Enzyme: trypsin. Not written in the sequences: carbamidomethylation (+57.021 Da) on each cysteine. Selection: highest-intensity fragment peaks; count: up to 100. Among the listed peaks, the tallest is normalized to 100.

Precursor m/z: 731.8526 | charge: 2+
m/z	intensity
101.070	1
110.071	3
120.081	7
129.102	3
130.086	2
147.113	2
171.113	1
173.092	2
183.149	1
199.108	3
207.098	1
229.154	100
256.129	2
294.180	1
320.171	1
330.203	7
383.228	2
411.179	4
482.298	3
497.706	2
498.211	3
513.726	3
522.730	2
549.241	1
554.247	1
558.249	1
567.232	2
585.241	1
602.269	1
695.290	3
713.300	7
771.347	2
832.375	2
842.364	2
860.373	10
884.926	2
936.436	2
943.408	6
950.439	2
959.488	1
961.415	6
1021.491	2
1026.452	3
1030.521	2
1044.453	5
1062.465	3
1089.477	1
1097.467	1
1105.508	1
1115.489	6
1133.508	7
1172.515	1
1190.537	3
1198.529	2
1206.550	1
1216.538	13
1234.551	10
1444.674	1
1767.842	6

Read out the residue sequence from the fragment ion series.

The 2+ precursor at m/z 731.8526 corresponds to a neutral mass of 1461.691 Da.

b series, read from the N-terminus, starting from a proton (1.007):
b 411.179: +410.172 = residues not identified by this step
b 498.211: +87.032 = S
b 585.241: +87.030 = S
b 713.300: +128.059 = Q
b 860.373: +147.073 = F
b 961.415: +101.042 = T
b 1062.465: +101.050 = T
b 1133.508: +71.043 = A
b 1234.551: +101.043 = T
Gap between the last b ion and the whole peptide (MH+, less water): 210.14 = a gap, perhaps L/I + P

The steps fix [410.172]SSQFTTAT[210.14], where a mass stands for residues that they leave open.

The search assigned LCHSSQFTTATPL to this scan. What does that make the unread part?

410.172: LC(+57.02)H, 410.174 by calculation
210.14: PL, 210.137 by calculation
Calculated mass 1461.692 Da; observed 1461.691 Da.

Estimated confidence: 0.99
Fragment matches: 101.070 is immonium Q; 110.071 is immonium H; 120.081 is immonium F; 171.113 is internal TP-CO; 173.092 is internal TA; 199.108 is internal TP; 229.154 is y2; 330.203 is y3; 383.228 is y4-H2O; 411.179 is b3; 498.211 is b4; 522.730 is b9-H2O^2; 558.249 is b10-H2O^2; 567.232 is b5-H2O; 585.241 is b5; 695.290 is b6-H2O; 713.300 is b6; 832.375 is a7; 842.364 is b7-H2O; 860.373 is b7; 943.408 is b8-H2O; 961.415 is b8; 1044.453 is b9-H2O; 1062.465 is b9; 1105.508 is a10; 1115.489 is b10-H2O; 1133.508 is b10; 1206.550 is a11; 1216.538 is b11-H2O; 1234.551 is b11